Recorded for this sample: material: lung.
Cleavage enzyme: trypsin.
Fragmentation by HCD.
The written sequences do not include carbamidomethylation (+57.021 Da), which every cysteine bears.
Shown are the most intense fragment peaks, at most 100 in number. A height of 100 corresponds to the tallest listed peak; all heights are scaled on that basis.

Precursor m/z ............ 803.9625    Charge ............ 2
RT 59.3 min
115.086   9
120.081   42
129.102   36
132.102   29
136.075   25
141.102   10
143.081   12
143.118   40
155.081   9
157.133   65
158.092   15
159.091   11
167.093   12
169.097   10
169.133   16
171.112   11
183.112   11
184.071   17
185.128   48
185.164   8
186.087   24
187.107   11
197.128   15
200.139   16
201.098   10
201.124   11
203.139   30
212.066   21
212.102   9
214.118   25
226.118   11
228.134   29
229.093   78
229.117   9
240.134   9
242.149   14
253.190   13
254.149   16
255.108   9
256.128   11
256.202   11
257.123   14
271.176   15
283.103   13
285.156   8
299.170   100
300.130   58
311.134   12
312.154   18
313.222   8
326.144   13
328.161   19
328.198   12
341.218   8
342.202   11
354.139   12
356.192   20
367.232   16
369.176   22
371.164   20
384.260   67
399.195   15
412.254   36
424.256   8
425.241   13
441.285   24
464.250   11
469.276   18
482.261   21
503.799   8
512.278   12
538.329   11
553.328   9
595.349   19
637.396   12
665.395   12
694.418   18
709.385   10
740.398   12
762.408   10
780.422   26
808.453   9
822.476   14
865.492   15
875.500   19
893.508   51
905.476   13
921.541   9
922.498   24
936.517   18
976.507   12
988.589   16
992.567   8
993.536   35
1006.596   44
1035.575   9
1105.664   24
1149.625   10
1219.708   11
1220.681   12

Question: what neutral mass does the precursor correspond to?
First m/z − 1.00728, then × 2: 1605.910 Da.

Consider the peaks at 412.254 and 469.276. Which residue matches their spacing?
The interval measures 57.022 and matches glycine (G), residue mass 57.021.

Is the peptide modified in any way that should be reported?
No modifications to list.

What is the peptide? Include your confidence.
ALGGIGPVDLLVNNAAL (confidence 0.99)

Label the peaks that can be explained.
{"b4": 299.170, "a5": 384.260, "a2": 157.133, "internal NNA": 300.130, "b10": 893.508, "b2": 185.128, "b11": 1006.596, "b5": 412.254, "y2": 203.139, "internal LGG": 228.134, "y1": 132.102, "b9": 780.422, "b12": 1105.664, "internal GPVD": 369.176, "internal NNAA": 371.164, "b10-H2O": 875.500, "internal VNN": 328.161, "internal PVD": 312.154, "b6": 469.276, "internal GPV": 254.149, "internal IGPV": 367.232, "b11-H2O": 988.589, "a4": 271.176, "internal VNNA": 399.195, "b3": 242.149, "internal NAA": 257.123, "internal PVDL": 425.241, "b8": 665.395, "internal DLL": 342.202, "b13": 1219.708, "b9-H2O": 762.408, "internal LGGI": 341.218, "internal GGIG": 285.156}

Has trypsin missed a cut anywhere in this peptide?
No missed sites.

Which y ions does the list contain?
y1 and y2.

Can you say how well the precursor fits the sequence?
The deviation from the calculated m/z of 803.9618 is +0.9 ppm.

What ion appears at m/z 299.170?
The signal at m/z 299.170 is annotated b4: the first 4 residues (ALGG), charge 1+.